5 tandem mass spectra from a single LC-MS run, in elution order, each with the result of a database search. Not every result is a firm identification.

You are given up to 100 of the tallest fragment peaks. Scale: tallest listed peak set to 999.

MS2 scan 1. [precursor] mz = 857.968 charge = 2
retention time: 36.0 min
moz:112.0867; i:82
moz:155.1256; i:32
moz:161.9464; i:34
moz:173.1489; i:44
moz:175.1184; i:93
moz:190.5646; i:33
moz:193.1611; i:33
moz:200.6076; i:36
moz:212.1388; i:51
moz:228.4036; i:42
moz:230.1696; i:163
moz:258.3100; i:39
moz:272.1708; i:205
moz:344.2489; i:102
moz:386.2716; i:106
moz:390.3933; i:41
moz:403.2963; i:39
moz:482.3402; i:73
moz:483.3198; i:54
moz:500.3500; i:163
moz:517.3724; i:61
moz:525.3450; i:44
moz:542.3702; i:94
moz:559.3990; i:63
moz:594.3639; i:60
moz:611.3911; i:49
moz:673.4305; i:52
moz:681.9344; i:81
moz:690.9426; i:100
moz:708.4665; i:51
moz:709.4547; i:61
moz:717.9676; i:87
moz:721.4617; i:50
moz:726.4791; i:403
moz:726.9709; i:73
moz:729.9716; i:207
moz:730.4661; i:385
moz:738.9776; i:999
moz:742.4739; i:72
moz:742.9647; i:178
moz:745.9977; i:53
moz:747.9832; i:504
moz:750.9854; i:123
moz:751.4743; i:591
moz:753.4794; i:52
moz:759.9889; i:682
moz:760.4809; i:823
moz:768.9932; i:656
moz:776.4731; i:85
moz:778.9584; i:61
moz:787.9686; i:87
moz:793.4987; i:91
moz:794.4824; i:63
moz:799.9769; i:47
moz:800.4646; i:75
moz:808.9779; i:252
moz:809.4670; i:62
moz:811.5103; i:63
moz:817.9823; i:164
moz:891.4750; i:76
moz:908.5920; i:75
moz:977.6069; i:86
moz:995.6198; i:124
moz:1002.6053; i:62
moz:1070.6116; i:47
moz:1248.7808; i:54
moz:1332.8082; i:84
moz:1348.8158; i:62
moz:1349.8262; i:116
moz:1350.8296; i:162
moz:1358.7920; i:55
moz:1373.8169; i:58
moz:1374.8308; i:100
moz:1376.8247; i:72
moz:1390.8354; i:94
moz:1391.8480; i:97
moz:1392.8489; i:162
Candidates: {"[TMT6plex]-RRS[Phospho]LS[Phospho]PK[TMT6plex]PR": "90%"}
Modified residues: a TMT 6/10/11-plex tag on the N-terminus, phosphorylation on S3, phosphorylation on S5 and a TMT 6/10/11-plex tag on K7
Share of listed intensity explained: 16%
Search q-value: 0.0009
Peaks accounted for: y4 at 726.48 | p-H3PO4++ at 808.98 | y2 at 272.17 | intact tag at 230.17 | b1 at 386.27 | b2 at 542.37 | y1 at 175.12 | imm R-NH3 at 112.09 | b5-H3PO4 at 891.48 | y6-H3PO4 at 908.59 | y4-NH3 at 709.45 | y4-H2O at 708.47 | b3-H3PO4 at 611.39 | b2-NH3 at 525.35

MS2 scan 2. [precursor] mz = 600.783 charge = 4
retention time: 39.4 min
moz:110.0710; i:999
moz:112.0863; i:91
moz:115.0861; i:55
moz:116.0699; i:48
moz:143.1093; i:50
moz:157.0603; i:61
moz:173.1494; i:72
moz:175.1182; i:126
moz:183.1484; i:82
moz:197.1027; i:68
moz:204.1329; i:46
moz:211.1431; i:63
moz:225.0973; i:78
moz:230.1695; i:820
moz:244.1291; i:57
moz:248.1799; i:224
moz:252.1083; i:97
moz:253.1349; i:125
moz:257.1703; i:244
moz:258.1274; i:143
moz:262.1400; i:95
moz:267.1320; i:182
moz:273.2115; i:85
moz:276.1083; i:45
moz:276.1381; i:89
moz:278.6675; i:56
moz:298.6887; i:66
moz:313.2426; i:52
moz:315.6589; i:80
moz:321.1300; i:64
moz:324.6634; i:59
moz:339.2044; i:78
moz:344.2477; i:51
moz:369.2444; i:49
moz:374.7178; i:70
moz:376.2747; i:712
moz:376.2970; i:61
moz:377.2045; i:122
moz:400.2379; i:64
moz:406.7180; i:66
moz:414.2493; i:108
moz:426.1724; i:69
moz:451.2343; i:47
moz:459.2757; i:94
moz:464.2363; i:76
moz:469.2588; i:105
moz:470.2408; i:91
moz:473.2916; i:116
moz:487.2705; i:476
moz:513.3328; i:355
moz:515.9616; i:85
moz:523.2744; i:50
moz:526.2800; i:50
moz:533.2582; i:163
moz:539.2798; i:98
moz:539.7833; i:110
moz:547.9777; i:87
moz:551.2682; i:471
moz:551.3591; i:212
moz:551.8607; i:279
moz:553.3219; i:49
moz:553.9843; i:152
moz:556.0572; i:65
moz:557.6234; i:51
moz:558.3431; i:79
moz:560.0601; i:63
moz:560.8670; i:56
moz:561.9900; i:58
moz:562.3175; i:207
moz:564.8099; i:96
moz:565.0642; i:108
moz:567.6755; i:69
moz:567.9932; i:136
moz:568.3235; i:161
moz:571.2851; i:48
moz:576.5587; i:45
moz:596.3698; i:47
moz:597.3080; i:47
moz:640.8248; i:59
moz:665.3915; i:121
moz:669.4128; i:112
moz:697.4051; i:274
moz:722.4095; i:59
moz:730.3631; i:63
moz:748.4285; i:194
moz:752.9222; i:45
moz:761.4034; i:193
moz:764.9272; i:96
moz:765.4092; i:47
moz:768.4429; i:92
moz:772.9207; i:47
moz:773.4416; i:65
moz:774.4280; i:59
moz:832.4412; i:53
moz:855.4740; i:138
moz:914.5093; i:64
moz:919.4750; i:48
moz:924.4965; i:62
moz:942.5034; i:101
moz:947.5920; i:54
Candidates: {"[TMT6plex]-M[Oxidation]SSPLASSHNSQTS[Phospho]M[Oxidation]HK[TMT6plex]": "30%", "[TMT6plex]-M[Oxidation]SSPLASSHNSQT[Phospho]SM[Oxidation]HK[TMT6plex]": "20%", "[TMT6plex]-M[Oxidation]SSPLASSHNS[Phospho]QTSM[Oxidation]HK[TMT6plex]": "20%", "[TMT6plex]-M[Oxidation]SSPLASS[Phospho]HNSQTSM[Oxidation]HK[TMT6plex]": "15%"}
Peaks accounted for (first sequence): imm H at 110.07 | intact tag at 230.17 | y1 at 376.27 | b3-CH4SO at 487.27 | b3 at 551.27 | y2 at 513.33 | b5-CH4SO at 697.41 | y2++ at 257.17 | b5 at 761.40 | b3-H2O at 533.26 | b7-CH4SO at 855.47 | b1 at 377.20 | b8-CH4SO at 942.50 | b6-CH4SO at 768.44 | b2 at 464.24 | int SSHN at 426.17 | b2-CH4SO at 400.24 | b6 at 832.44 | a3 at 523.27 | b7 at 919.48 | y3-CH4SO at 596.37

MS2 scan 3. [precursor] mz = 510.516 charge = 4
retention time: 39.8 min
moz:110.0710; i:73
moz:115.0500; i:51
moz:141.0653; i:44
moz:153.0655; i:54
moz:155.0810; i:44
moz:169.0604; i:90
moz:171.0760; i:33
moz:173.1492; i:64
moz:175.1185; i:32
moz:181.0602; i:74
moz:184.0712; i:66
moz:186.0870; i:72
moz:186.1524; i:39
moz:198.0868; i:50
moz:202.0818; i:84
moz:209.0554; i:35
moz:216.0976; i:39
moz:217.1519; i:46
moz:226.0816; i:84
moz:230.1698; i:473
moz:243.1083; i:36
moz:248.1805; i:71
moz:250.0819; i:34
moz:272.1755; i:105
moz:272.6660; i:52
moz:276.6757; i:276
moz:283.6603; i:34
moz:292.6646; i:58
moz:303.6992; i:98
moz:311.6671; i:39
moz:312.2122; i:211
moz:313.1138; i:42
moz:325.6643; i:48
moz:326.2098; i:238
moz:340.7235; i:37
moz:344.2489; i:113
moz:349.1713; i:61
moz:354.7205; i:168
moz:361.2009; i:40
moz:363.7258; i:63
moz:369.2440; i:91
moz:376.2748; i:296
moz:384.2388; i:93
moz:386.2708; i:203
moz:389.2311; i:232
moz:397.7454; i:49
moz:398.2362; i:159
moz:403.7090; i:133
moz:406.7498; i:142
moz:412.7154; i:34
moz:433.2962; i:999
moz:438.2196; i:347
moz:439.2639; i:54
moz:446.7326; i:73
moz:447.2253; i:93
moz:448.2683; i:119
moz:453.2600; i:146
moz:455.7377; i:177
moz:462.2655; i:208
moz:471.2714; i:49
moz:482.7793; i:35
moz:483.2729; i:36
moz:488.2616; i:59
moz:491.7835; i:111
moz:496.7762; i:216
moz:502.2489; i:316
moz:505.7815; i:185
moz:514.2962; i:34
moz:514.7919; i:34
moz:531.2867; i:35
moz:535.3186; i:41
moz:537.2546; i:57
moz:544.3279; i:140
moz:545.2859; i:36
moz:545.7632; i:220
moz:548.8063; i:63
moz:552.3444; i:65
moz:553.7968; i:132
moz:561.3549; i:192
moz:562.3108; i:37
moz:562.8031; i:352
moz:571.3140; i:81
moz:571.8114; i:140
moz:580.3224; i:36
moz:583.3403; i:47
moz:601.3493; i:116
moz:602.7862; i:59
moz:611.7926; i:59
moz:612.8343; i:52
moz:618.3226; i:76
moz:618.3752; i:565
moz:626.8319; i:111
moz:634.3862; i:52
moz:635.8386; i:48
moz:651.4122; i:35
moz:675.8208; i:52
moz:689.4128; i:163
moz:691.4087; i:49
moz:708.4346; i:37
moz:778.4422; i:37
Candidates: {"[TMT6plex]-RPS[Phospho]VGSQSNQAGQGK[TMT6plex]": "99%"}
Modified residues: a TMT 6/10/11-plex tag on the N-terminus, phosphorylation on S3 and a TMT 6/10/11-plex tag on K15
Share of listed intensity explained: 60%
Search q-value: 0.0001
Peaks accounted for: y2 at 433.30 | y4 at 618.38 | intact tag at 230.17 | b9-H3PO4++ at 562.80 | b6-H2O++ at 438.22 | b7-H2O++ at 502.25 | y1 at 376.27 | b3-H3PO4++ at 276.68 | b4-H3PO4++ at 326.21 | b8-H2O++ at 545.76 | b7-H3PO4++ at 462.27 | b1 at 386.27 | y3 at 561.35 | b8-H3PO4++ at 505.78 | b5-H3PO4++ at 354.72 | y5 at 689.41 | b6-H3PO4++ at 398.24 | y3-NH3 at 544.33 | b5++ at 403.71 | y4-NH3 at 601.35 | b10-H3PO4++ at 626.83 | b6++ at 447.23 | int SN at 202.08 | int GQ at 186.09 | int SN-H2O at 184.07 | b3-H3PO4 at 552.34 | b9-H2O++ at 602.79 | b9++ at 611.79 | y3-NH3++ at 272.67 | b10++ at 675.82 | int SQ-H2O at 198.09 | b3++ at 325.66 | y2++ at 217.15 | int SQ at 216.10 | b5-H3PO4 at 708.43 | int NQ at 243.11 | b4-H3PO4 at 651.41

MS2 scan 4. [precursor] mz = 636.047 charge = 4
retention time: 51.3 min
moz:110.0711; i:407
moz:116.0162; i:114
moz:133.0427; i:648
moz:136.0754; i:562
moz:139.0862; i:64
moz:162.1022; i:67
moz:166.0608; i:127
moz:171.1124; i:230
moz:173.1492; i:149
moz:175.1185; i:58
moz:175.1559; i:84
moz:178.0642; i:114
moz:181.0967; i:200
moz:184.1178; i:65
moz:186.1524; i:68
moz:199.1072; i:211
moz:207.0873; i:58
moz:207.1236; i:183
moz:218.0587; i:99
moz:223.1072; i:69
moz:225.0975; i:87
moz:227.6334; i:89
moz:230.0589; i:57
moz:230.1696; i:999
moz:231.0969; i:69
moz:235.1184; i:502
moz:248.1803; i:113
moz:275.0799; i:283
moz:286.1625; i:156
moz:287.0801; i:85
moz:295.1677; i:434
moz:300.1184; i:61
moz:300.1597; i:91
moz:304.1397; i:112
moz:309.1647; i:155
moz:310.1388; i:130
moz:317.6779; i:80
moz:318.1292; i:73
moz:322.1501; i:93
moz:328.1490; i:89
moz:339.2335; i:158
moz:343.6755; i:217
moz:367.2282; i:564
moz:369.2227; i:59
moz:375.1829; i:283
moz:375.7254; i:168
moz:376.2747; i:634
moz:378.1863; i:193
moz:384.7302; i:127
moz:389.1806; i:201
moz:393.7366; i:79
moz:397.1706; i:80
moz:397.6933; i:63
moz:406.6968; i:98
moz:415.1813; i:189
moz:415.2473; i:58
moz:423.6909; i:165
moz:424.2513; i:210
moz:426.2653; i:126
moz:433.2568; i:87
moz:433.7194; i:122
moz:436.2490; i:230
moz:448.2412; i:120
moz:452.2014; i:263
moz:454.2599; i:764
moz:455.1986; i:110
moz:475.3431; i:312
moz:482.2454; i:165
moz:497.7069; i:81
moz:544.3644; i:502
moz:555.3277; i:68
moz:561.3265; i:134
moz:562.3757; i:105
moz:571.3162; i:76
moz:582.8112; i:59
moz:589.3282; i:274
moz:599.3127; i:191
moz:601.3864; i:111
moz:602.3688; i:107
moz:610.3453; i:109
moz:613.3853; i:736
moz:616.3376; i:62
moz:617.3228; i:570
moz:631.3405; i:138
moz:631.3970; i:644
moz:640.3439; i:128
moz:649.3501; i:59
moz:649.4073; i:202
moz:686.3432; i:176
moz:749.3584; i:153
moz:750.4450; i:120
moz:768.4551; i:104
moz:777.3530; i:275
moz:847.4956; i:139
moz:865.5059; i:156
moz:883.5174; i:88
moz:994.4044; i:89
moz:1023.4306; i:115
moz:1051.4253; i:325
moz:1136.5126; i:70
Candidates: {"[TMT6plex]-HSYC[Carbamidomethyl]C[Carbamidomethyl]GGLPTESPHSS[Phospho]VK[TMT6plex]": "50%", "[TMT6plex]-HSYC[Carbamidomethyl]C[Carbamidomethyl]GGLPTESPHS[Phospho]SVK[TMT6plex]": "45%"}
Peaks accounted for (first sequence): intact tag at 230.17 | b2 at 454.26 | imm C(cam) at 133.04 | y4-H3PO4 at 631.40 | y1 at 376.27 | b3 at 617.32 | b1 at 367.23 | imm Y at 136.08 | y3-H3PO4 at 544.36 | int PH at 235.12 | imm H at 110.07 | b7 at 1051.43 | y2 at 475.34 | int C[Carbamidomethyl]GG at 275.08 | b4 at 777.35 | a3 at 589.33 | b2-H2O at 436.25 | int GL at 171.11 | int PT at 199.11 | b4++ at 389.18 | int PT-H2O at 181.10 | b3-H2O at 599.31 | int PTES at 415.18 | int PH-CO at 207.12 | y6++ at 482.25 | a1 at 339.23 | y6-H3PO4 at 865.51 | b3++ at 309.16 | a4 at 749.36 | int PTE-H2O at 310.14 | y10-H3PO4++ at 640.34 | y5-H3PO4++ at 384.73 | a2 at 426.27 | y5++ at 433.72 | a7 at 1023.43 | int SPH-H2O at 304.14 | y5-H3PO4 at 768.46 | int C[Carbamidomethyl]G at 218.06 | int SPH at 322.15 | b3-H2O++ at 300.16 | int PTE at 328.15 | b6 at 994.40 | b2++ at 227.63 | int HS at 225.10 | y6-H3PO4++ at 433.26 | b6++ at 497.71 | int TES at 318.13 | int TE at 231.10 | b1++ at 184.12 | int TES-H2O at 300.12 | int HS-H2O at 207.09

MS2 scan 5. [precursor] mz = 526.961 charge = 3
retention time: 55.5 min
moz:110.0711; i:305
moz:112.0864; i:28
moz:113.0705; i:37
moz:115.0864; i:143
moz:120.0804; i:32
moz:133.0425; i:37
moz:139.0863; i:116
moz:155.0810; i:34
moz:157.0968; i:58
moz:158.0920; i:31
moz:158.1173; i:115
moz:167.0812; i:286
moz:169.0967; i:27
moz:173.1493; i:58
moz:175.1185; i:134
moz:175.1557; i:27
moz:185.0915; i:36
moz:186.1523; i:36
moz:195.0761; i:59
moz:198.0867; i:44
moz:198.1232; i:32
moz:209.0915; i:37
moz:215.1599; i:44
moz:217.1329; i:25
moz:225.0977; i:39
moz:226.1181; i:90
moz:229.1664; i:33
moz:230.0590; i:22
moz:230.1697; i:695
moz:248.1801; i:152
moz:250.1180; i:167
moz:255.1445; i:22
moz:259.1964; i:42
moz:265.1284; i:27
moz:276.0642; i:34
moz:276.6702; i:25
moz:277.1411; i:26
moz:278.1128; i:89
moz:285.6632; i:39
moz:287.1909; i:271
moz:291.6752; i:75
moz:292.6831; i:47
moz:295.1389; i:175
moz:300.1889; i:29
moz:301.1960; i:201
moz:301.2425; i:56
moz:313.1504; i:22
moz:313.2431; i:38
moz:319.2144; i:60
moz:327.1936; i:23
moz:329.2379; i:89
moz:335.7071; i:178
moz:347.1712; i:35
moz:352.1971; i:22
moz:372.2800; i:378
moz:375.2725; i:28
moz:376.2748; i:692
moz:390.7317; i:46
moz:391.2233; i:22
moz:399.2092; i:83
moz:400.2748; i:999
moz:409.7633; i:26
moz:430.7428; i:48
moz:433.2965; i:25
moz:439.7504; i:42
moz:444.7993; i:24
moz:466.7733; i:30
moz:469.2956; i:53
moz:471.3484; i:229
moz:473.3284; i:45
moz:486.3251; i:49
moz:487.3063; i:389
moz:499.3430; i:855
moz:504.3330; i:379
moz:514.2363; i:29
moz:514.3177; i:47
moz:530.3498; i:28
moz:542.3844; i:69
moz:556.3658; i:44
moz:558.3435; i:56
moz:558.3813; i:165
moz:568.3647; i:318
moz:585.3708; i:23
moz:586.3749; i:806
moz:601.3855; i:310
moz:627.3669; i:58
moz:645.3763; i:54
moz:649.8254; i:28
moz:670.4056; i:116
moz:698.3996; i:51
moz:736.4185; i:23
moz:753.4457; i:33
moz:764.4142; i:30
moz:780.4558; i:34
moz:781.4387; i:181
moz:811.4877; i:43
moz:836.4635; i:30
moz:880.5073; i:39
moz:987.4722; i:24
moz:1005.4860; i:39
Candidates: {"[TMT6plex]-GLVSPQS[Phospho]PQK[TMT6plex]": "99%"}
Modified residues: a TMT 6/10/11-plex tag on the N-terminus, phosphorylation on S7 and a TMT 6/10/11-plex tag on K10
Share of listed intensity explained: 68%
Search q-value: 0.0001
Peaks accounted for: b2 at 400.27 | b3 at 499.34 | b4 at 586.37 | intact tag at 230.17 | y1 at 376.27 | y2-NH3 at 487.31 | y2 at 504.33 | a2 at 372.28 | b4-H2O at 568.36 | y3 at 601.39 | int SP-H2O at 167.08 | b1 at 287.19 | a3 at 471.35 | y3++ at 301.20 | y4-H3PO4++ at 335.71 | int SPQ-H2O at 295.14 | a4 at 558.38 | y4-H3PO4 at 670.41 | int PQ at 226.12 | int SP-CO at 157.10 | y2-H2O at 486.33 | y3-NH3++ at 292.68 | b6 at 811.49 | a1 at 259.20 | b7-H3PO4 at 880.51 | int SP at 185.09 | int PQ-CO at 198.12 | int LVS at 300.19 | int SPQ at 313.15

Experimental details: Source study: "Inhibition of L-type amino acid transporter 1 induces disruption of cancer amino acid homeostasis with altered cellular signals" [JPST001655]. Organism: Homo sapiens. Sample details: material: biliary tract cancer cells; strain: KKU-100; time: 15 min; extract: Fe(III)-IMAC phosphopeptide enrichment. Proteins were proteolysed with trypsin. Measured on Q Exactive.